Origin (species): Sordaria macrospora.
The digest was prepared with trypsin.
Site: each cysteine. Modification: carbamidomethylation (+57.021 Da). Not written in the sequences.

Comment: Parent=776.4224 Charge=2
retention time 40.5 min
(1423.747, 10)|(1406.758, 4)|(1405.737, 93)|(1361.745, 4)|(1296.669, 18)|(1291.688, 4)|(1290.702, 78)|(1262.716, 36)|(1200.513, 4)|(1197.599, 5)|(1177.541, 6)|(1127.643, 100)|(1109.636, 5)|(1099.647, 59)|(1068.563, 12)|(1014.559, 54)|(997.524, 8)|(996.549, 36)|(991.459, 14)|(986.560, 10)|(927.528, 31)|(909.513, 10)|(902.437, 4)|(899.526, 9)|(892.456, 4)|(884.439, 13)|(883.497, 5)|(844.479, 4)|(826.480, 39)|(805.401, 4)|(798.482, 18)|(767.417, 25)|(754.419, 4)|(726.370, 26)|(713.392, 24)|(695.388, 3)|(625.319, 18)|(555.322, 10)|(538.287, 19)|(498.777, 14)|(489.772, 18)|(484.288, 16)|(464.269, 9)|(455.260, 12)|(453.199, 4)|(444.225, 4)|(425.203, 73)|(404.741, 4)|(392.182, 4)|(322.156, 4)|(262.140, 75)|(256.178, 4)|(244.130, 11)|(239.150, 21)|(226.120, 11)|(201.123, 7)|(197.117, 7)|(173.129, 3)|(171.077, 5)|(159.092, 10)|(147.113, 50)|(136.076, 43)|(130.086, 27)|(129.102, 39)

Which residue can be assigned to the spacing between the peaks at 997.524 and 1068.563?
The match is alanine (A): gap 71.039, residue mass 71.037.

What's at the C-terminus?
Lysine [K].

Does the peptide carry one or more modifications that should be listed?
The answer is no.

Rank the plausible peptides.
VRVEAGTITSLYDK 99%

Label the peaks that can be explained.
y1-H2O at 129.10, y1-NH3 at 130.09, Imm-Y at 136.08, y1 at 147.11, int SL-CO at 173.13, int SL at 201.12, b2-NH3 at 239.15, y2-H2O at 244.13, b2 at 256.18, y2 at 262.14, int LYD at 392.18, b8-H2O 2+ at 404.74, y3 at 425.20, b9-H2O 2+ at 455.26, b9 2+ at 464.27, b4 at 484.29, b10-H2O 2+ at 498.78, y4 at 538.29, b5 at 555.32, y5 at 625.32, b7-H2O at 695.39, b7 at 713.39, y6 at 726.37, prec-H2O 2+ at 767.42, a8 at 798.48, b8 at 826.48, a9 at 899.53, b9-H2O at 909.51, b9 at 927.53, a10 at 986.56, b10-H2O at 996.55, y9 at 997.52, b10 at 1014.56, y10 at 1068.56, a11 at 1099.65, b11-H2O at 1109.64, b11 at 1127.64, y11 at 1197.60, a12 at 1262.72, b12 at 1290.70, y12 at 1296.67, b13 at 1405.74

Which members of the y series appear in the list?
y1, y2, y3, y4, y5, y6, y9, y10, y11 and y12.

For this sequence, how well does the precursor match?
The calculated m/z is 776.4225, so the error is -0.1 ppm.

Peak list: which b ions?
b2, b4, b5, b7, b8, b9, b10, b11, b12 and b13.

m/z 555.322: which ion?
The peak at m/z 555.322 is the ion b5, which here means the first 5 residues (VRVEA), charge 1+.